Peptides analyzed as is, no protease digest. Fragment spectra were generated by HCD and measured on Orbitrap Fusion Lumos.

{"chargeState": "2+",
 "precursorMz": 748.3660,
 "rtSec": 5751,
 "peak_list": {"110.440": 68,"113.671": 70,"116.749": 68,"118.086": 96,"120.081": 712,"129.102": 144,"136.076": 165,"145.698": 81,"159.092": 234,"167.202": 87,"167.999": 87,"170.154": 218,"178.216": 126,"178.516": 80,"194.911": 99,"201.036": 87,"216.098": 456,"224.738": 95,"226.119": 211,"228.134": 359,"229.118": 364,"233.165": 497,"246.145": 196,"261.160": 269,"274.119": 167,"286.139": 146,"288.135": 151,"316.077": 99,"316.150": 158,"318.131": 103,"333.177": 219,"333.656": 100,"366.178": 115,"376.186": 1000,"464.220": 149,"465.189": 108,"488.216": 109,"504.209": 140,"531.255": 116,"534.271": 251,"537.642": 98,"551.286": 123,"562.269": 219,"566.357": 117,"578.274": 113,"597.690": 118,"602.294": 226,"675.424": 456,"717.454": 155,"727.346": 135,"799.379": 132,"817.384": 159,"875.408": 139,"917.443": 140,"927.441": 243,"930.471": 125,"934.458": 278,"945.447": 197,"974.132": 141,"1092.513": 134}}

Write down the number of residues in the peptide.
Length: 13 residues.

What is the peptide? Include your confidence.
#1 FLDWPQGTFASQV (high, 99%)

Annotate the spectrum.
y1 118.09
immonium F 120.08
immonium W 159.09
internal-SQ 216.10
internal-PQ 226.12
y2-H2O 228.13
y2-NH3 229.12
a2 233.17
y2 246.15
b2 261.16
y3-NH3 316.15
y3 333.18
b3 376.19
internal-PQGTF 531.26
a4 534.27
y5 551.29
b4 562.27
internal-PQGTFA 602.29
y9-NH3 917.44
b8-H2O 927.44
y9 934.46
b8 945.45
b9 1092.51

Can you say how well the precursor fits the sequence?
+2.1 ppm, based on a calculated m/z of 748.3644.

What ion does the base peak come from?
The ion observed at m/z 376.186 is b3. It represents the first 3 residues (FLD), charge 1+.

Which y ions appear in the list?
y1, y2, y3, y5 and y9.